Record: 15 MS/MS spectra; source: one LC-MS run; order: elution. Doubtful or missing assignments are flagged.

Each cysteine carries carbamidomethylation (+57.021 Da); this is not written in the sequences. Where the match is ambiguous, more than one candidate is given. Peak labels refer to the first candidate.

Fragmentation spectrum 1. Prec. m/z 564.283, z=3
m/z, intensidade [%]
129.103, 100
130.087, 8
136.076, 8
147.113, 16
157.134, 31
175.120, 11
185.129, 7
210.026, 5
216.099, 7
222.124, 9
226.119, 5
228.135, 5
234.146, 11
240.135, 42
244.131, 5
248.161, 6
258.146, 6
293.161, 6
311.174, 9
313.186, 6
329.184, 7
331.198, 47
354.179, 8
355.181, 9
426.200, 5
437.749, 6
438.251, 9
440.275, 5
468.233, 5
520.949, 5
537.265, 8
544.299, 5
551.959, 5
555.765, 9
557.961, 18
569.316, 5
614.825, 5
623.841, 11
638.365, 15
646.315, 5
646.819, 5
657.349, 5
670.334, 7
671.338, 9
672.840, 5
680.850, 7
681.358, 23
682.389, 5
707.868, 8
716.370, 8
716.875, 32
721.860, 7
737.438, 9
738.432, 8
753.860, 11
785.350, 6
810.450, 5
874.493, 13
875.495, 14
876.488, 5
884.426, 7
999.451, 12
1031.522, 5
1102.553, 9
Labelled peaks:
y1 +R: 175.120
y3 +HK: 440.275
y4 +E: 569.316
y6 +QI: 810.450
y10²⁺: 646.315
y12²⁺ +SQ: 753.860
b2 +AI: 185.129
y12-CH4SO²⁺: 721.860
a2: 157.134
immonium Y: 136.076
y10²⁺ 13C: 646.819
First choice: AISQM(ox)NGYQIEHKR (highly likely)
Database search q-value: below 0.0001
Organism: Ectocarpus siliculosus

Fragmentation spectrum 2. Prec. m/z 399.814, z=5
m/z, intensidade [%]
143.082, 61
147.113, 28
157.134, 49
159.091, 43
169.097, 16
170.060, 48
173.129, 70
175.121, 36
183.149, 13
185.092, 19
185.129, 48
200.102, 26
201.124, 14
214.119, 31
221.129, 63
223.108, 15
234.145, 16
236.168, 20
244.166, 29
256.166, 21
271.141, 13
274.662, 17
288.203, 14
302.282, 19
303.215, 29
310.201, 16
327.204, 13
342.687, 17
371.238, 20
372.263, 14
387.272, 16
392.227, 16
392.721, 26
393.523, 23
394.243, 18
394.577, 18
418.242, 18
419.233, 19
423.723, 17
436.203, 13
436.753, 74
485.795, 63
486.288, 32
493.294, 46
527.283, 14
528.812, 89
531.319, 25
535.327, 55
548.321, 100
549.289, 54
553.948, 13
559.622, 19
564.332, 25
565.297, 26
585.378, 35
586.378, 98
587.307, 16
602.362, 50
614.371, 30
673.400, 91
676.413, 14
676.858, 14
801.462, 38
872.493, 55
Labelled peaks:
y1 +R: 175.121
y2 +I: 288.203
y4 +PY: 548.321
y4²⁺: 274.662
y5 +K: 676.413
y11²⁺: 676.858
y13³⁺ +NL: 527.283
y14³⁺ +N: 565.297
y9-NH3²⁺: 549.289
b2-H2O: 185.092
First choice: TTVNNLHTHDSVKPYIR (highly likely)
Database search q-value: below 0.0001
Organism: Ectocarpus siliculosus

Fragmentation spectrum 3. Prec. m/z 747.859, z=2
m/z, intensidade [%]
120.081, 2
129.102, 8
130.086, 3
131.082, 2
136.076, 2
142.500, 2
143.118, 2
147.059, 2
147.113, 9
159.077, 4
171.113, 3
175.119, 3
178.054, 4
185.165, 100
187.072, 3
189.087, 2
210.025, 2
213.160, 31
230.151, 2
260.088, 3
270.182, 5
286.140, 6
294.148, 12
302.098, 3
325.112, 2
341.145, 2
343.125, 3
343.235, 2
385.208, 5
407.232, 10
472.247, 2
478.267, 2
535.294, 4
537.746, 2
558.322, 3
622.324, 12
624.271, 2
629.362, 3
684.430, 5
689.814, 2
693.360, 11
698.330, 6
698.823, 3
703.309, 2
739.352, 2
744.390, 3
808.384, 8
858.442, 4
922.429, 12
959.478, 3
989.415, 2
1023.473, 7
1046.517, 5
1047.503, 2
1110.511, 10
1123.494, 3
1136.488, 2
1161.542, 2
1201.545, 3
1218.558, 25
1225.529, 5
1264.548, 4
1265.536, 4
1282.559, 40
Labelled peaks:
y1 +K: 147.113
y2 +M(ox): 294.148
y3 +L: 407.232
y4 +Q: 535.294
y5 +S: 622.324
y6 +A: 693.360
y7 +D: 808.384
y8 +N: 922.429
y9 +T: 1023.473
y10 +S: 1110.511
y11 +D: 1225.529
y12 +G: 1282.559
y13²⁺ +I: 698.330
b2 +VI: 213.160
b3 +G: 270.182
b4 +D: 385.208
y1-H2O: 129.102
y1-NH3: 130.086
y2-CH4SO: 230.151
y3-CH4SO: 343.235
y5-CH4SO: 558.322
y6-CH4SO: 629.362
y7-CH4SO: 744.390
y9-CH4SO: 959.478
y10-CH4SO: 1046.517
y11-CH4SO: 1161.542
y12-CH4SO: 1218.558
y12-H2O: 1264.548
y12-NH3: 1265.536
y13-NH3²⁺: 689.814
a2: 185.165
prec-NH3²⁺: 739.352
int(AS-CO): 131.082
int(IG-CO): 143.118
int(AS): 159.077
int(IG): 171.113
int(DA): 187.072
int(ST): 189.087
int(GDS): 260.088
int(IGD): 286.140
First choice: VIGDSTNDASQLM(ox)K (almost certain)
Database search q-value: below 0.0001
Organism: Ectocarpus siliculosus

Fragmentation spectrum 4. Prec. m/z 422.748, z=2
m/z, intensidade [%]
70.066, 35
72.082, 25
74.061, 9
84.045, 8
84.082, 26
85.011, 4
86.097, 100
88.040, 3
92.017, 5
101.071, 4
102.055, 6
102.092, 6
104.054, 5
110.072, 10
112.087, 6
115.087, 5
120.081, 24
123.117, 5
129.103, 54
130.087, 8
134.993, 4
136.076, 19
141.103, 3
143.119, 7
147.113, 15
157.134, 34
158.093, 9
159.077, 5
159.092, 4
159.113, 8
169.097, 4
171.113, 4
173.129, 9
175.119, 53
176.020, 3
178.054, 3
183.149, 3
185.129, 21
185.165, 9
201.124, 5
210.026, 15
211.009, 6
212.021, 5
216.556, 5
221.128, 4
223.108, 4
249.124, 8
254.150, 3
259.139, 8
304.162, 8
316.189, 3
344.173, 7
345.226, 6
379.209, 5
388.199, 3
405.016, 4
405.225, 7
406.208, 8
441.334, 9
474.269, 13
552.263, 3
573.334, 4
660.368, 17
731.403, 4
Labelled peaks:
y1 +R: 175.119
y3 +GL: 345.226
y4 +E: 474.269
y5 +V: 573.334
y6 +S: 660.368
y7 +A: 731.403
b2 +LA: 185.129
y1-NH3: 158.093
b3-H2O: 254.150
a2: 157.134
immonium V: 72.082
immonium E-H2O: 84.045
immonium L/I: 86.097
immonium E: 102.055
immonium R-NH3: 112.087
First choice: LASVEGLR (almost certain)
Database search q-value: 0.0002
Organism: Ectocarpus siliculosus

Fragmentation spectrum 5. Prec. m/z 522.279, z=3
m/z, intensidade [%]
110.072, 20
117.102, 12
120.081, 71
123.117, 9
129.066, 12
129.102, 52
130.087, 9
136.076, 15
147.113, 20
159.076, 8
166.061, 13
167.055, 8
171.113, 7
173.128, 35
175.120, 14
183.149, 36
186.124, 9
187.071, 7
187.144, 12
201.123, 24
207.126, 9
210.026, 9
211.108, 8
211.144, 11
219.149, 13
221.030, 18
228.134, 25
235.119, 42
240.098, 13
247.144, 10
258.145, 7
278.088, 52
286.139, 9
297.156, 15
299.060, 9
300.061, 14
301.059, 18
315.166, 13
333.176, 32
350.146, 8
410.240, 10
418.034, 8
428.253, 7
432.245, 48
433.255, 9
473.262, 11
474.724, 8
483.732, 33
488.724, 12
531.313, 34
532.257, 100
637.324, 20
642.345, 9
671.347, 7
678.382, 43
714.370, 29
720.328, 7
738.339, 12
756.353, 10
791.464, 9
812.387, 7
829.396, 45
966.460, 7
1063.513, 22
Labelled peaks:
y1 +K: 147.113
y3 +GE: 333.176
y4 +V: 432.245
y5 +V: 531.313
y6 +F: 678.382
y7 +L: 791.464
y1-H2O: 129.102
y1-NH3: 130.087
y2-H2O: 258.145
y3-H2O: 315.166
b2-H2O: 240.098
b7-H2O: 756.353
int(VGE): 286.139
immonium F: 120.081
First choice: EQGKETTLFVVGEK (highly likely)
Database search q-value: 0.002
Organism: Ectocarpus siliculosus

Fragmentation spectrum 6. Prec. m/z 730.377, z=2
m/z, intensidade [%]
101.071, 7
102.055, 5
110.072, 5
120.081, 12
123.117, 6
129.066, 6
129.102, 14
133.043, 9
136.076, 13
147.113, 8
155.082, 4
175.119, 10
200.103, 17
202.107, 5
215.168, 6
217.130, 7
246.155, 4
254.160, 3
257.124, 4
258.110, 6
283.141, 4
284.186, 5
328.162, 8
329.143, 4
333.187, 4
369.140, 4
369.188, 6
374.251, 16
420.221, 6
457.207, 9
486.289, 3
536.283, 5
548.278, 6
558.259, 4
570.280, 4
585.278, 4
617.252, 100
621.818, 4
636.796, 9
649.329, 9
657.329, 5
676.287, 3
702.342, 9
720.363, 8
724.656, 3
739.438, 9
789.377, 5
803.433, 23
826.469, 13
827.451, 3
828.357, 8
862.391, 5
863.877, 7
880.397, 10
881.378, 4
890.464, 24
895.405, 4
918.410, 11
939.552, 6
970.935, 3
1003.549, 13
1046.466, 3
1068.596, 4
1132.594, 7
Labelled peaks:
y1 +K: 147.113
y7: 803.433
y8 +S: 890.464
y9 +L: 1003.549
y10 +E: 1132.594
b2 +AG: 129.066
b3 +A: 200.103
b4 +Q: 328.162
b5 +E: 457.207
y1-H2O: 129.102
y7-CH4SO: 739.438
y8-CH4SO: 826.469
y9-CH4SO: 939.552
y10-CH4SO: 1068.596
y11-H2O²⁺: 621.818
a2: 101.071
int(GAQ): 257.124
int(PAEM(ox)L): 558.259
int(PAEM(ox)LV): 657.329
immonium E: 102.055
First choice: AGAQELSPAEM(ox)LVK (almost certain)
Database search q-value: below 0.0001
Organism: Ectocarpus siliculosus

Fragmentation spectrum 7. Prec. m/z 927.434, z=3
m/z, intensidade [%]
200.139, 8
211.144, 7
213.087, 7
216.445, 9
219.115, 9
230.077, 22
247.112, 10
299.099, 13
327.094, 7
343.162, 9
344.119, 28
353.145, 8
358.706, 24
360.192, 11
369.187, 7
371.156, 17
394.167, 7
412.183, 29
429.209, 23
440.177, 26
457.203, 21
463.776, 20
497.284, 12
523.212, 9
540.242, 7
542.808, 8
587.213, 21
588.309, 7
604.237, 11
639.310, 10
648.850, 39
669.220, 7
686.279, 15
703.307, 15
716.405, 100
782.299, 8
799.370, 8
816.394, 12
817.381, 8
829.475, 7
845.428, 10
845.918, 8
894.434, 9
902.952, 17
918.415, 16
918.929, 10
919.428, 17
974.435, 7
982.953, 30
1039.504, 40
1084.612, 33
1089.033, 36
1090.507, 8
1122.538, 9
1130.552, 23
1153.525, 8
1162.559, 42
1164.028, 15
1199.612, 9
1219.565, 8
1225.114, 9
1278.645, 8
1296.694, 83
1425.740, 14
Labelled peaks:
y6: 716.405
y6²⁺: 358.706
y8²⁺ +PL: 463.776
y10 +GT: 1084.612
y10²⁺: 542.808
y12 +PD: 1296.694
y12²⁺: 648.850
y13 +E: 1425.740
y15²⁺ +TY: 845.428
y16²⁺ +D: 902.952
y17²⁺ +C: 982.953
y18²⁺ +L: 1039.504
y19²⁺ +V: 1089.033
y20²⁺ +M(ox): 1162.559
b3 +GGD: 230.077
b4 +N: 344.119
b5 +I: 457.203
b6 +M(ox): 604.237
b7 +V: 703.307
b8 +L: 816.394
y16-NH3²⁺: 894.434
y17-NH3²⁺: 974.435
y20-CH4SO²⁺: 1130.552
b4-NH3: 327.094
b5-NH3: 440.177
b6-CH4SO: 540.242
b6-NH3: 587.213
b7-CH4SO: 639.310
b7-NH3: 686.279
b8-NH3: 799.370
a5: 429.209
int(PL): 211.144
int(PD): 213.087
int(M(ox)V-CO): 219.115
int(M(ox)V): 247.112
int(DNI): 343.162
int(PDGT): 371.156
First choice: GGDNIM(ox)VLCDTYEPDGTPLPTNTRK (almost certain)
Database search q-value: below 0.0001
Organism: Ectocarpus siliculosus

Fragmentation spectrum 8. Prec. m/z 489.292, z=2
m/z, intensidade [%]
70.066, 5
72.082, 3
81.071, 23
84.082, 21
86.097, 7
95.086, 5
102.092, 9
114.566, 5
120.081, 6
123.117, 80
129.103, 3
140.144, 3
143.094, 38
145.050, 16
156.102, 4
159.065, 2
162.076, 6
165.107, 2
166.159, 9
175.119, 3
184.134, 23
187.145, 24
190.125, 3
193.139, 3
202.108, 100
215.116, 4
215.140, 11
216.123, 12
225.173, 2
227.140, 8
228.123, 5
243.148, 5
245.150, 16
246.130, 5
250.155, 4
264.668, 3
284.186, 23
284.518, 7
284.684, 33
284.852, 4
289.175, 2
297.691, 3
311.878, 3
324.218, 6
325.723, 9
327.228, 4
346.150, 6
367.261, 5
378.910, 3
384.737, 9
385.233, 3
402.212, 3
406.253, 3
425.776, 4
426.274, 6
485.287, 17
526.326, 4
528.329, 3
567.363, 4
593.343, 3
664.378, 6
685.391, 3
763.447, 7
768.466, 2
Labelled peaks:
y1 +R: 175.119
y5: 593.343
y6 +A: 664.378
y7 +V: 763.447
b2 +TL: 215.140
a2: 187.145
immonium V: 72.082
immonium L/I: 86.097
immonium F: 120.081
First choice: TLVASFLAR (highly likely)
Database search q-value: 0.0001
Organism: Ectocarpus siliculosus

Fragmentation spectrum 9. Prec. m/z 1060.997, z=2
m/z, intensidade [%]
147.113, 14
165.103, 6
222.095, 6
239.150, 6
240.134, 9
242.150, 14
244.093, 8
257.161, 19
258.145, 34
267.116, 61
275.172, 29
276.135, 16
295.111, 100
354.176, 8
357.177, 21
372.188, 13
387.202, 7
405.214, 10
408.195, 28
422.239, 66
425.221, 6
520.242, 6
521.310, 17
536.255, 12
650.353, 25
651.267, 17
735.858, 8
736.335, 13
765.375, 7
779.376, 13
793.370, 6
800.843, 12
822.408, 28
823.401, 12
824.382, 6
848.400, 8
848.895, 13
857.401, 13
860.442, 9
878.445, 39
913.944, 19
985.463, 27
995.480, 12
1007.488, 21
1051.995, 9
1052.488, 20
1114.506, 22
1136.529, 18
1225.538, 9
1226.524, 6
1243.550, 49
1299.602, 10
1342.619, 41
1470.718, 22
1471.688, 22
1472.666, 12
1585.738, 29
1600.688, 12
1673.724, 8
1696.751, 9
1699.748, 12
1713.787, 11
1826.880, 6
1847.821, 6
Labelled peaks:
y1 +K: 147.113
y2 +Q: 275.172
y3 +F: 422.239
y4 +V: 521.310
y5 +E: 650.353
y6 +D: 765.375
y7 +G: 822.408
y8 +Y: 985.463
y9 +E: 1114.506
y10 +E: 1243.550
y11 +V: 1342.619
y12 +K: 1470.718
y12²⁺: 735.858
y13 +D: 1585.738
y13²⁺: 793.370
y14 +Q: 1713.787
y14²⁺: 857.401
y15 +I: 1826.880
y15²⁺: 913.944
y16²⁺ +Y: 995.480
b2 +MY: 295.111
b3 +I: 408.195
b4 +Q: 536.255
b6 +DK: 779.376
b7 +V: 878.445
b8 +E: 1007.488
b9 +E: 1136.529
b10 +Y: 1299.602
b13 +GDE: 1600.688
b13²⁺: 800.843
b14 +V: 1699.748
y2-H2O: 257.161
y2-NH3: 258.145
y3-NH3: 405.214
y10-H2O: 1225.538
y10-NH3: 1226.524
y14-H2O²⁺: 848.400
y14-NH3²⁺: 848.895
b7-H2O: 860.442
a2: 267.116
prec-H2O²⁺: 1051.995
prec-NH3²⁺: 1052.488
int(IQ): 242.150
int(QD): 244.093
int(FQ): 276.135
int(IQD): 357.177
int(QDK): 372.188
int(YIQD): 520.242
First choice: MYIQDKVEEYGDEVFQK (almost certain)
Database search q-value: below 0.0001
Organism: Ectocarpus siliculosus

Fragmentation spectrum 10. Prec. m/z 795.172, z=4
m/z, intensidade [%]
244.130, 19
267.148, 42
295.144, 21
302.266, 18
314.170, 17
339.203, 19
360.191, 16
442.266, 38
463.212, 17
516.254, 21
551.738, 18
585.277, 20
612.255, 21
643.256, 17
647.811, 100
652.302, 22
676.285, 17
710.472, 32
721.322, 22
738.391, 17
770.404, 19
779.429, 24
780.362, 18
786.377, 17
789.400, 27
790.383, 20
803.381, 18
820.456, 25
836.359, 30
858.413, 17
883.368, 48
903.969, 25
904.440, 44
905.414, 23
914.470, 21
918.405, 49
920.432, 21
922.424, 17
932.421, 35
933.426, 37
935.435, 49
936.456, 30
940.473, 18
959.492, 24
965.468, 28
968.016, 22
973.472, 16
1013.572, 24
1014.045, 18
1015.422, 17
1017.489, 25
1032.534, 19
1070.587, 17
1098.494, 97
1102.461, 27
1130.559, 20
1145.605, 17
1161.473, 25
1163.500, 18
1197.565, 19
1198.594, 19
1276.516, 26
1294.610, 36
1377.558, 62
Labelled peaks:
y15²⁺: 903.969
y16²⁺ +K: 968.016
b8: 1017.489
b9 +I: 1130.559
b23³⁺: 940.473
y16-NH3²⁺: 959.492
First choice: KQWSQMDIIIKEITQQM(ox)ETTKQNVLK (about even)

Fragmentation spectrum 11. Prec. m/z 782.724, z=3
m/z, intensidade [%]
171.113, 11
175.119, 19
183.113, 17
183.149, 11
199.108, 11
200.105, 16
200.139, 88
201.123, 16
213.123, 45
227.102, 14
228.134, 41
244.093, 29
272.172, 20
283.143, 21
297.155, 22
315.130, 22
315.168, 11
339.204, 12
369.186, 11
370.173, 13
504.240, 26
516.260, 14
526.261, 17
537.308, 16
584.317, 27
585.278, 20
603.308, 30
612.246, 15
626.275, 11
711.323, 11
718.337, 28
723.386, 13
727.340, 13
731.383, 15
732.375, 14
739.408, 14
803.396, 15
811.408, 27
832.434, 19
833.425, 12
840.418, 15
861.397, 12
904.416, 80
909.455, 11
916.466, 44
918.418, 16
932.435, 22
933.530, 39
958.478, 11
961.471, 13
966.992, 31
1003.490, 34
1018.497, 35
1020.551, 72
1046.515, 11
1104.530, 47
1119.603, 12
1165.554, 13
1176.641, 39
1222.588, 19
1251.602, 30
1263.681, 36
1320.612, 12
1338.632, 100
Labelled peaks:
y8: 909.455
y9 +H: 1046.515
y14²⁺: 811.408
y16²⁺ +PL: 916.466
y17²⁺ +T: 966.992
b3 +GDA: 244.093
b4 +A: 315.130
y17-NH3²⁺: 958.478
First choice: GDAAVTPLADLEFHSFLDKDGK (highly likely)
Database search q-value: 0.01
Organism: Ectocarpus siliculosus
Likely interfering peptide: NISFTVWDVGGQDK, charge 2, m/z 783.38; its peaks: b2 228.134, b3 315.168, y5 504.240, y6 603.308, y7 718.337, y8 904.416, y9 1003.490, y10 1104.530, y11 1251.602, y12 1338.632

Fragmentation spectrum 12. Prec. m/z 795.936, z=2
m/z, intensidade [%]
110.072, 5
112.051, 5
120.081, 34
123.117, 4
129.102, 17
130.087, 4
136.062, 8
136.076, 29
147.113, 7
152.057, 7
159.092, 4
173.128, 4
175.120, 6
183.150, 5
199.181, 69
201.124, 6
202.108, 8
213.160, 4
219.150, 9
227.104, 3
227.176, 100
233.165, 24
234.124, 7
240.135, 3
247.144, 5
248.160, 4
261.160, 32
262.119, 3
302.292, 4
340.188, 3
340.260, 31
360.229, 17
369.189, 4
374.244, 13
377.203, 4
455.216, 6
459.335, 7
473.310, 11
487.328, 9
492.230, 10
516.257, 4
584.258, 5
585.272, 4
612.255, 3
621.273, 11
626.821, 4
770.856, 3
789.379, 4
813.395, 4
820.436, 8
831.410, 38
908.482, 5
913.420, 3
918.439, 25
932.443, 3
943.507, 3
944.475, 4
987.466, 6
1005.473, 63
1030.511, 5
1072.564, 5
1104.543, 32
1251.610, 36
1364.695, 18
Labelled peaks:
y1 +K: 147.113
y2 +T: 248.160
y3 +E: 377.203
y4 +D: 492.230
y5 +E: 621.273
y7 +PI: 831.410
y8 +S: 918.439
y9 +S: 1005.473
y10 +V: 1104.543
y11 +F: 1251.610
y12 +I: 1364.695
b2 +II: 227.176
b3 +I: 340.260
b4 +F: 487.328
y1-H2O: 129.102
y1-NH3: 130.087
y7-H2O: 813.395
y9-H2O: 987.466
a2: 199.181
a4: 459.335
int(FV-CO): 219.150
int(IF-CO): 233.165
int(FV): 247.144
int(IF): 261.160
int(PIE): 340.188
int(IFV): 360.229
int(IIF): 374.244
int(PIED): 455.216
int(IIFV): 473.310
int(PIEDE): 584.258
immonium F: 120.081
First choice: IIIFVSSPIEDETK (almost certain)
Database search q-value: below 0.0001
Organism: Ectocarpus siliculosus

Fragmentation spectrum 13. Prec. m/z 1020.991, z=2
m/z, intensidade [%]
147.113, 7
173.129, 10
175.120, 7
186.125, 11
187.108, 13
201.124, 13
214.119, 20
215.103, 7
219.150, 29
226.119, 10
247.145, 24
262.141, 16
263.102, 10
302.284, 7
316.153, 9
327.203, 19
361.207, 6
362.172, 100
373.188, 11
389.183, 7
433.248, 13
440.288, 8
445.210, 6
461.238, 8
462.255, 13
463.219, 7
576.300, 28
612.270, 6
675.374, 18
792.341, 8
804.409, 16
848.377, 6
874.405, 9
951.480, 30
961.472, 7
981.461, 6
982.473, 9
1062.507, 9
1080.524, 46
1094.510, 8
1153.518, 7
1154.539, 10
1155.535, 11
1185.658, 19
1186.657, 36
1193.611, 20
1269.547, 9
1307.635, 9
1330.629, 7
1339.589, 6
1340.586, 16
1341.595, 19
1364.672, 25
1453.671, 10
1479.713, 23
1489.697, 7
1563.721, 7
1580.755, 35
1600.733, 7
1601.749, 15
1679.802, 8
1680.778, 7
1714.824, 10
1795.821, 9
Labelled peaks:
y1 +K: 147.113
y2 +D: 262.141
y3 +V: 361.207
y4 +T: 462.255
y5 +N: 576.300
y6 +V: 675.374
y7 +E: 804.409
y8 +F: 951.480
y9 +E: 1080.524
y10 +I: 1193.611
y11 +N: 1307.635
y12 +G: 1364.672
y13 +D: 1479.713
y14 +T: 1580.755
y15 +V: 1679.802
b2 +VF: 247.145
b3 +D: 362.172
b4 +V: 461.238
b8: 848.377
b9 +I: 961.472
b15: 1680.778
y9-H2O: 1062.507
y14-NH3: 1563.721
a2: 219.150
a4: 433.248
int(VT-CO): 173.129
int(VN-CO): 186.125
int(DV-CO): 187.108
int(VT): 201.124
int(VN): 214.119
int(DV): 215.103
int(FD): 263.102
int(DVT): 316.153
int(FDVT): 463.219
First choice: VFDVTDGNIEFEVNTVDK (almost certain)
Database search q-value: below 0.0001
Organism: Ectocarpus siliculosus

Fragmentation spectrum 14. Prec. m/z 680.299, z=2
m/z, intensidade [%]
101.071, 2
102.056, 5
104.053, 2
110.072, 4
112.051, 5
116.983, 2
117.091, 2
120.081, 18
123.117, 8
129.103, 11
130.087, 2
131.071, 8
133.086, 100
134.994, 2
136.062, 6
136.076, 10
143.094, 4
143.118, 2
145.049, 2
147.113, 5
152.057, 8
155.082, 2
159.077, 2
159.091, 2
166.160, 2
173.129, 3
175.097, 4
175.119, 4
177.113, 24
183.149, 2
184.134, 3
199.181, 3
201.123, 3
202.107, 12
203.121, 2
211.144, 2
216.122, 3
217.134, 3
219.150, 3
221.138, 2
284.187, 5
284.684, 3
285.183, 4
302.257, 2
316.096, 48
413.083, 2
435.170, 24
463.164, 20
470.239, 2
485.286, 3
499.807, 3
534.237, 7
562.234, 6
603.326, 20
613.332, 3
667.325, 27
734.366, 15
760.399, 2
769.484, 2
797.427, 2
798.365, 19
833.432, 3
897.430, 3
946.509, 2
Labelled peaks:
y1 +R: 175.119
y5: 667.325
y6 +M: 798.365
y7 +V: 897.430
b3 +(pyro)-QGM(ox): 316.096
b4 +F: 463.164
b5 +V: 562.234
y5-CH4SO: 603.326
y6-CH4SO: 734.366
y7-CH4SO: 833.432
a4: 435.170
a5: 534.237
immonium Q: 101.071
immonium M: 104.053
immonium F: 120.081
First choice: (pyro)-QGM(ox)FVMPFM(ox)TR (almost certain)
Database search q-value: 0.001
Organism: Ectocarpus siliculosus

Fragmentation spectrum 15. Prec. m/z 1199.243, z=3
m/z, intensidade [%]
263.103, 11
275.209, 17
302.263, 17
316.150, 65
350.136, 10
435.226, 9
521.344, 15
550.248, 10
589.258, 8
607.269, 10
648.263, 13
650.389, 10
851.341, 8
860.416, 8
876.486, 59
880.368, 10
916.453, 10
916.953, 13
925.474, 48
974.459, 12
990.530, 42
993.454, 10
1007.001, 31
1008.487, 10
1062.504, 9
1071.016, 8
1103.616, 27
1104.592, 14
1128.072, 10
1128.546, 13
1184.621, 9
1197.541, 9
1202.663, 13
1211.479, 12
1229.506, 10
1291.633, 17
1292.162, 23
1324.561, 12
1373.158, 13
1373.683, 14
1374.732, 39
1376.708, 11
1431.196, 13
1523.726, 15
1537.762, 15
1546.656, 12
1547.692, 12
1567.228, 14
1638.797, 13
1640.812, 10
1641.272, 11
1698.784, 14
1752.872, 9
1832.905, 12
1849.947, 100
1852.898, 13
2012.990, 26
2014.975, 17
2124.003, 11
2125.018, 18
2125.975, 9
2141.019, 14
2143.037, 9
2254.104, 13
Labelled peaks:
y2 +KK: 275.209
y4 +FV: 521.344
y5 +E: 650.389
y7 +PE: 876.486
y8 +N: 990.530
y9 +I: 1103.616
y10 +V: 1202.663
y12 +GD: 1374.732
y13 +Y: 1537.762
y15 +NT: 1752.872
y16 +P: 1849.947
y16²⁺: 925.474
y17 +Y: 2012.990
y17²⁺: 1007.001
y18 +Q: 2141.019
y18²⁺: 1071.016
y19 +I: 2254.104
y27²⁺: 1523.726
y28²⁺ +S: 1567.228
y29²⁺ +F: 1640.812
b3 +TVD: 316.150
b5 +FS: 550.248
b6 +G: 607.269
b8 +ED: 851.341
b12: 1229.506
y16-NH3: 1832.905
y16-H2O²⁺: 916.453
y16-NH3²⁺: 916.953
y18-NH3: 2124.003
y18-NH3²⁺: 1062.504
b6-H2O: 589.258
b12-H2O: 1211.479
b13-H2O: 1324.561
int(DF): 263.103
int(DFS): 350.136
int(PNTYGD): 648.263
y18-NH3 13C: 2125.018
First choice: TVDFSGEDYSGALIQYPNTYGDVINPEEFVKK (almost certain)
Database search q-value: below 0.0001
Organism: Ectocarpus siliculosus

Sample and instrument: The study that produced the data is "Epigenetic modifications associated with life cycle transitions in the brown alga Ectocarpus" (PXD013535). Organism(s): Ectocarpus siliculosus. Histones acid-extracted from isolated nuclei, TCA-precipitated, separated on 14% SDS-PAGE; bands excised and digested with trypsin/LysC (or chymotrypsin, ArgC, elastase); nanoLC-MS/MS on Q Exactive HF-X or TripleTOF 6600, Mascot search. The sample was digested using trypsin. For these measurements the instrument was Q Exactive HF-X and fragmentation was done by HCD.